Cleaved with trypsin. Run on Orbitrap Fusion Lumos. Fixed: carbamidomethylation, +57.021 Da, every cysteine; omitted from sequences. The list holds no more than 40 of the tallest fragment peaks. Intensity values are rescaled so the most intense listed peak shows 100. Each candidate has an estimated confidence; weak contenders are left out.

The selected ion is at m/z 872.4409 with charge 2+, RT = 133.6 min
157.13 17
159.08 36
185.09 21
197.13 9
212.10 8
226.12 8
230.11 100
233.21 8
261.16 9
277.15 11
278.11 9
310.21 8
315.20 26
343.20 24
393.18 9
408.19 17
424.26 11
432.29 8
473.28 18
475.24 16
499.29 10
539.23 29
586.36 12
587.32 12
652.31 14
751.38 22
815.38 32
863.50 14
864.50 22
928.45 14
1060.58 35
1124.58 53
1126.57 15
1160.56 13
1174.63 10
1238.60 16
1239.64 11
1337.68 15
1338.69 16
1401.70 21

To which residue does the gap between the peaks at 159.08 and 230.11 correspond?
The gap equals 71.03 and corresponds to alanine (A), which has a residue mass of 71.04.

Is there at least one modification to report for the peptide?
Affirmative: oxidation on M13.

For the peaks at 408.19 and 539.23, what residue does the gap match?
The separation is 131.04, consistent with methionine (M) at residue mass 131.04.

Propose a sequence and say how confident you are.
  SAAIYNPVIYIMM[Oxidation]NK - 0.95

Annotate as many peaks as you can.
b2	159.08
int PV	197.13
b3-H2O	212.10
b3	230.11
y2	261.16
int IY	277.15
int YN	278.11
int PVI	310.21
a4	315.20
b4	343.20
y3	408.19
int NPVI	424.26
int PVIY	473.28
y4-CH4SO	475.24
y4	539.23
int PVIYI	586.36
y5	652.31
y6-CH4SO	751.38
y6	815.38
y7	928.45
y9-CH4SO	1060.58
y9	1124.58
y10-CH4SO	1174.63
y11-CH4SO	1337.68
y11-CH4SO iso1	1338.69
y11	1401.70

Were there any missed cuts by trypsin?
None.

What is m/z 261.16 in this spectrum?
m/z 261.16 is assigned as y2, that is, the last 2 residues (NK), charge 1+.

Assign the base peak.
m/z 230.11 is b3: the first 3 residues (SAA), charge 1+.

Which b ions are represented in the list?
b2, b3 and b4.